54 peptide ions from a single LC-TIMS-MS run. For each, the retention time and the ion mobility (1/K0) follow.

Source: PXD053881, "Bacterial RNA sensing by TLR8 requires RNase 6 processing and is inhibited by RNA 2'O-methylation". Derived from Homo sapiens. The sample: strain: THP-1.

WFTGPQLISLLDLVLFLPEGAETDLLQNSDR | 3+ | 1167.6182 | 95.6 min | 1.116
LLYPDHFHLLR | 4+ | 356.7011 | 58.7 min | 0.722
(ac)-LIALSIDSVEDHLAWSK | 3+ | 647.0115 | 88.5 min | 0.938
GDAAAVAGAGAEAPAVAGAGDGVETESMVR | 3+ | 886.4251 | 60.3 min | 1.136
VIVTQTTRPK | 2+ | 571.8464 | 8.2 min | 0.924
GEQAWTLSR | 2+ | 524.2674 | 31.3 min | 0.851
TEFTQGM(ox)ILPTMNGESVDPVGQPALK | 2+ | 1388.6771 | 77.3 min | 1.372
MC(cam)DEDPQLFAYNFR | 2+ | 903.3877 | 73.0 min | 1.097
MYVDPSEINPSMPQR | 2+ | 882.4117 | 59.4 min | 1.073
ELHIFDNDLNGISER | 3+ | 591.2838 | 73.1 min | 0.867
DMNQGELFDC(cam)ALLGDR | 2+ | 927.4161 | 81.1 min | 1.111
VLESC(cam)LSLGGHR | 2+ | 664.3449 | 32.8 min | 1.003
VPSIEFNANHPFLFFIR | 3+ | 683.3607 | 87.7 min | 0.878
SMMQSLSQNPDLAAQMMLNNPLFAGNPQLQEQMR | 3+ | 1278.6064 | 92.0 min | 1.195
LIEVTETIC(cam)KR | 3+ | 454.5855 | 35.6 min | 0.752
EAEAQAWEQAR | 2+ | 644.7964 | 23.2 min | 0.921
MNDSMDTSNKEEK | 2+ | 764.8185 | 6.7 min | 1.022
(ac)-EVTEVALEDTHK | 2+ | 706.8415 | 66.4 min | 1.021
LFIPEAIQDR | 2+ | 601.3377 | 63.2 min | 0.919
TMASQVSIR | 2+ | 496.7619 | 20.8 min | 0.816
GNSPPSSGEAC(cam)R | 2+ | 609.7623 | 6.3 min | 0.887
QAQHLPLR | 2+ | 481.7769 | 9.9 min | 0.833
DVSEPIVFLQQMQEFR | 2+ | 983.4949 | 90.7 min | 1.154
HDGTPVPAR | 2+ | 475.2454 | 6.6 min | 0.797
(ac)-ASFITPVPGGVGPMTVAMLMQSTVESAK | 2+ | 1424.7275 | 95.2 min | 1.475
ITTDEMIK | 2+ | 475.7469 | 24.3 min | 0.817
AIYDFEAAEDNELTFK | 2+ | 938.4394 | 76.1 min | 1.100
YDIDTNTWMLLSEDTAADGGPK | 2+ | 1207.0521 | 85.0 min | 1.243
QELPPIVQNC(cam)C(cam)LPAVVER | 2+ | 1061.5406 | 74.9 min | 1.182
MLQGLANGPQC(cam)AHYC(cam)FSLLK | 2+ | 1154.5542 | 72.3 min | 1.308
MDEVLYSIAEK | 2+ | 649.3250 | 58.8 min | 0.946
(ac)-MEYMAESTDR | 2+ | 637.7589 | 59.3 min | 0.946
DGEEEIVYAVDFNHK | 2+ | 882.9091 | 65.0 min | 1.145
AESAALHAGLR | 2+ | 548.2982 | 13.0 min | 0.890
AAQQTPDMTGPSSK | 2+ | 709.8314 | 12.4 min | 0.946
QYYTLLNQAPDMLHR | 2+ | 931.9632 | 68.1 min | 1.169
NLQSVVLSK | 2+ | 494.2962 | 34.7 min | 0.837
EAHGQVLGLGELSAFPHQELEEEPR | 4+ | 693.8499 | 71.9 min | 0.945
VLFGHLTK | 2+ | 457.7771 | 26.3 min | 0.831
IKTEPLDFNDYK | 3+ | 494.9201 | 45.5 min | 0.754
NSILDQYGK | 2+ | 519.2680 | 33.8 min | 0.862
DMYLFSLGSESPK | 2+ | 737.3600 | 78.0 min | 1.008
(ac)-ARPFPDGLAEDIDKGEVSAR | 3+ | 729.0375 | 63.6 min | 0.992
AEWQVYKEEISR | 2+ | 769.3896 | 43.6 min | 1.065
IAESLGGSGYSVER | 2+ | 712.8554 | 35.8 min | 0.962
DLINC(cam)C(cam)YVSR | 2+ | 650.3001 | 45.3 min | 0.921
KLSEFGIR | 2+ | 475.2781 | 24.3 min | 0.839
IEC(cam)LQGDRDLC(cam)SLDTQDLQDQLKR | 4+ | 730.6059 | 64.8 min | 0.932
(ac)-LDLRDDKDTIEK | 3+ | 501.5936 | 33.5 min | 0.805
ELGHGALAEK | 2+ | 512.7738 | 8.8 min | 0.867
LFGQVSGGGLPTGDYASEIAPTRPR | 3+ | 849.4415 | 68.9 min | 1.005
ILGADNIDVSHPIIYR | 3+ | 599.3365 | 65.1 min | 0.894
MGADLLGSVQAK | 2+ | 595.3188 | 50.7 min | 0.903
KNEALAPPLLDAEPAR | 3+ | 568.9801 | 51.4 min | 0.856